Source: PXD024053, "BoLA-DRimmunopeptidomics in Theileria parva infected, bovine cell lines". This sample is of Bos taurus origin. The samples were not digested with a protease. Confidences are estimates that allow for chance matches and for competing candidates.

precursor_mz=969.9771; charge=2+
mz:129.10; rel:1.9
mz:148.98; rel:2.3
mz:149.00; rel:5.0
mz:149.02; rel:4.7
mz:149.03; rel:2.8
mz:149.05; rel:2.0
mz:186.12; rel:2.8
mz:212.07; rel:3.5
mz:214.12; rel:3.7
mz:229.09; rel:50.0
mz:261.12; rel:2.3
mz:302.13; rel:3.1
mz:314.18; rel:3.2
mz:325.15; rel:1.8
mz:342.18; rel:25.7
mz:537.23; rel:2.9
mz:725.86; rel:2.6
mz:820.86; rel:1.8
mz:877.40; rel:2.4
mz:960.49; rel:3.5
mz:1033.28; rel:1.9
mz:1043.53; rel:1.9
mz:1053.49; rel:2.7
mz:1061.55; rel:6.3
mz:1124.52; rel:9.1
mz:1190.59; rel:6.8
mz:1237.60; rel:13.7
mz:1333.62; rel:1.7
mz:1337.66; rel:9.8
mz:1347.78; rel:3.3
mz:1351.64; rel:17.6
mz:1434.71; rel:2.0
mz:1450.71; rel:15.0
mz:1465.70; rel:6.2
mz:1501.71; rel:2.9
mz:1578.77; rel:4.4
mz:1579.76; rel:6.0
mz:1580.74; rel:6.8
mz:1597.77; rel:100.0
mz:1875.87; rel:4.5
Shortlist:
#1 NNIPYFETSAKEAINVE (0.99)
Chemical formula: C86H131N21O30 | Calculated monoisotopic mass: 1937.9371 Da | Precursor error: +1.3 ppm | Bond coverage: 8 of 16 | Protein: Ras-related protein Rab-7a (RAB7A, Q3T0F5) | Species: Bos taurus | Order not shown by the fragments: P4-Y5, S9-A13, N15-E17
Interpreted peaks: 186.12 int(NV-CO) | 212.07 b2-NH3 | 214.12 int(NV) | 229.09 b2 | 261.12 int(PY) | 314.18 a3 | 325.15 b3-NH3 | 342.18 b3 | 537.23 int(PYFE) | 960.49 y9 | 1043.53 y10-H2O | 1061.55 y10 | 1190.59 y11 | 1337.66 y12 | 1465.70 b13 | 1578.77 b14 | 1579.76 y14-H2O | 1580.74 y14-NH3 | 1597.77 y14